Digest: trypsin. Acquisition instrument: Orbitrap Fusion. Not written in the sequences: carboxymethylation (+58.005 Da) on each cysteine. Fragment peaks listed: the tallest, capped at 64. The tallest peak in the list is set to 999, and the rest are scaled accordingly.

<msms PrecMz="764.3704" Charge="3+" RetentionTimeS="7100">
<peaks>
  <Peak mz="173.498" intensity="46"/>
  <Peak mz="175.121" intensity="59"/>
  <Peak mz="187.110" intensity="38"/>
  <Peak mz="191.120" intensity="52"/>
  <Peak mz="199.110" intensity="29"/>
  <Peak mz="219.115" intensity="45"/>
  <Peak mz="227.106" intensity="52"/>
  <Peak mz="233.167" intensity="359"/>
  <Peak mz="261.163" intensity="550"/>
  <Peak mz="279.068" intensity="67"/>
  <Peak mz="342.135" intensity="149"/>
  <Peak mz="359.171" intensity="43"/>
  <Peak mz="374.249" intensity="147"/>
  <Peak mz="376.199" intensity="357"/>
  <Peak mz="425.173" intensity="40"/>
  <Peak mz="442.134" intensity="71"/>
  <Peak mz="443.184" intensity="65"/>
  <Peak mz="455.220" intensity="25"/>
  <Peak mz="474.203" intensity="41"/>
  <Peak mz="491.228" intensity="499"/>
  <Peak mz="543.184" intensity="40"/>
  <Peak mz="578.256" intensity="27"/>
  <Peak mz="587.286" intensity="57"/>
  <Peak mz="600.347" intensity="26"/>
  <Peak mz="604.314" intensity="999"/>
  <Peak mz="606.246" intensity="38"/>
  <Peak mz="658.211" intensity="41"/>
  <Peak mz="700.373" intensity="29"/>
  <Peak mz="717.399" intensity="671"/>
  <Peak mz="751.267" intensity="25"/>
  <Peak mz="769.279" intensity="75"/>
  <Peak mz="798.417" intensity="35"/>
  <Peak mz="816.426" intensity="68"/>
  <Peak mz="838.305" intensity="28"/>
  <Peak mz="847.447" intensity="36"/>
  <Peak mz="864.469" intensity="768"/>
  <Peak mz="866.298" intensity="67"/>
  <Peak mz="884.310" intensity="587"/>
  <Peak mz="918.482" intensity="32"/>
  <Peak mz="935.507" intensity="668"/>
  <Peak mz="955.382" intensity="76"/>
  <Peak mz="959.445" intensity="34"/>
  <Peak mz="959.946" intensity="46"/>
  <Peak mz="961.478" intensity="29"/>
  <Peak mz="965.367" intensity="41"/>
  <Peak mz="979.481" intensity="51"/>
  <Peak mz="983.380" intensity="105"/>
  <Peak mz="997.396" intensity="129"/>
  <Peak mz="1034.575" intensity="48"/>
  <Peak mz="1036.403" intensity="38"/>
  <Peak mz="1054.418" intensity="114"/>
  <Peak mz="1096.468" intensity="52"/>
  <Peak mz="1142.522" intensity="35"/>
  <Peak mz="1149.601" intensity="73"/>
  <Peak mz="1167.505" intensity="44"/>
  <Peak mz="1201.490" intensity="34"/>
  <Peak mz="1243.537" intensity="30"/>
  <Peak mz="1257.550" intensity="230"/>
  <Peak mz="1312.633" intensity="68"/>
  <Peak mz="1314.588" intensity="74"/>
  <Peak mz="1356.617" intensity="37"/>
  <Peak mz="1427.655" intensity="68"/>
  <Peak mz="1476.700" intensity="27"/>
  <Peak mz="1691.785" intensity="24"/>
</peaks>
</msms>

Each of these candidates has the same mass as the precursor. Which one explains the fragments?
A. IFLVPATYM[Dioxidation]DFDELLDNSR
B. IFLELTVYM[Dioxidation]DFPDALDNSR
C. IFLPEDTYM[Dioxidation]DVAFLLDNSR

Answer: C
Matches (b and y ions) = 8 for A, 7 for B and 21 for C.

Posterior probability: 90%
Fragment matches:
604.314 → y5
864.469 → y7
717.399 → y6
935.507 → y8
261.163 → b2
491.228 → y4
233.167 → a2
376.199 → y3
1257.550 → b10
342.135 → int PED
374.249 → b3
769.279 → int PEDTYM[Dioxidation]
1149.601 → y10
442.134 → int YM[Dioxidation]D
1312.633 → y11
816.426 → b7
1427.655 → b12
279.068 → int M[Dioxidation]D
443.184 → int PEDT
175.121 → y1
587.286 → y5-NH3
227.106 → int PE
191.120 → int AF-CO
979.481 → b8
1034.575 → y9
959.946 → y16 2+ 13C
219.115 → int AF
359.171 → y3-NH3
474.203 → y4-NH3
543.184 → int DTYM[Dioxidation]
606.246 → int PEDTY
1356.617 → b11
847.447 → y7-NH3
1142.522 → b9
798.417 → b7-H2O
959.445 → y16 2+
918.482 → y8-NH3
700.373 → y6-NH3
961.478 → b8-H2O
199.110 → int PE-CO
600.347 → b5
455.220 → int LPED
1691.785 → y14